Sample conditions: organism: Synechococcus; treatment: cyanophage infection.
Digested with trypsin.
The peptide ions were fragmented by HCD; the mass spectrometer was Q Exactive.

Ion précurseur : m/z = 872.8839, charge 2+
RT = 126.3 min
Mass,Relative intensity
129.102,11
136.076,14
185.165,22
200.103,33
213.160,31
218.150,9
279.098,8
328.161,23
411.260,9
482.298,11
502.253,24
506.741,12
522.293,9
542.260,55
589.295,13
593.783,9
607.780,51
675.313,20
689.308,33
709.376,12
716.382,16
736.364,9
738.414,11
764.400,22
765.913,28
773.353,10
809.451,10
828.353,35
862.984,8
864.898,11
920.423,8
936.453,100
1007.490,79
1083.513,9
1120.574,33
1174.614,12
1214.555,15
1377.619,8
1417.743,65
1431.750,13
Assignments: 502.253 is b4, 736.364 is b6 +PH, 506.741 is b8++ +EF, 1083.513 is b9 +A, 542.260 is b9++, 1214.555 is b10 +M, 607.780 is b10++, 1377.619 is b11 +Y, 689.308 is b11++, 828.353 is b13++ +YD, 136.076 is Imm-Y
Proposed peptide: (-17.03)-QRPHPHEFAMYYDA
Confidence: 99%
Molecular formula: C80H105N21O22S | Mass error: +3.9 ppm | Matched intensity: 29% | Order not shown by the fragments: Q1-H4, P5-H6, E7-F8, Y12-D13